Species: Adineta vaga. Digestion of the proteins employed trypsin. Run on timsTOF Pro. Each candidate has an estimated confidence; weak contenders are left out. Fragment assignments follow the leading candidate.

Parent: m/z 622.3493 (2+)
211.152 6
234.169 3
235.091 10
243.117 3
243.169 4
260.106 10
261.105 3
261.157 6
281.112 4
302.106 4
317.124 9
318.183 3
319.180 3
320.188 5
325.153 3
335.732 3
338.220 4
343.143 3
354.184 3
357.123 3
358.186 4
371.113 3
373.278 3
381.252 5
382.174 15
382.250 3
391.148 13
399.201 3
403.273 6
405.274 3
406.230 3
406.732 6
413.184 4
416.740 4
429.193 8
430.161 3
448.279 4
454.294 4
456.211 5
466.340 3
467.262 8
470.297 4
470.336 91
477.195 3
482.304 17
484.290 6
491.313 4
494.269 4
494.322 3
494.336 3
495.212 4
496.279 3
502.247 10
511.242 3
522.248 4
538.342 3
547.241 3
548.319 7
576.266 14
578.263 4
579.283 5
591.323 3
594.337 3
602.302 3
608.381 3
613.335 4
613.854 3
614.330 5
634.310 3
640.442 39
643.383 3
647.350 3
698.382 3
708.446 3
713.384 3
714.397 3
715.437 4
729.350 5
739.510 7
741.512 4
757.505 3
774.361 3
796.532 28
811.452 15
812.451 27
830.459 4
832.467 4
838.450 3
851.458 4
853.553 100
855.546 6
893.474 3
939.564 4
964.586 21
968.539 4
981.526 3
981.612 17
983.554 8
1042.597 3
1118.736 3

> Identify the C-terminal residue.
Lysine [K].

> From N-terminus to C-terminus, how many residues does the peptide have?
It contains 12 residues.

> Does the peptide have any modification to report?
No, nothing to report.

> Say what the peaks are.
470.336: y4, 640.442: y6, 739.510: y7, 796.532: y8, 853.553: y9, 981.612: y10, 491.313: y10++, 391.148: b3, 774.361: b8, 243.169: y2-NH3, 964.586: y10-NH3, 548.319: y11-NH3++, 430.161: b4-H2O, 235.091: a2, 260.106: internal-MQ, 381.252: internal-GIPL

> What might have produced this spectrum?
MMQGGVGIPLIK
Conf.: very high
Other contenders: nothing close

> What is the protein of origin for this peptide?
non-specific serine/threonine protein kinase (EDS130_LOCUS2903, A0A813Q6I7, Adineta ricciae), residues 58 to 69; the same sequence is also encoded elsewhere (other genes: 8).

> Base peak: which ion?
m/z 853.553 is due to y9, that is, the last 9 residues (GGVGIPLIK), charge 1+.

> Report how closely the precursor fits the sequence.
The calculated m/z comes out at 622.3487, for an error of +1.0 ppm.

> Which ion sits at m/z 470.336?
The peak at m/z 470.336 belongs to y4, i.e. the last 4 residues (PLIK), charge 1+.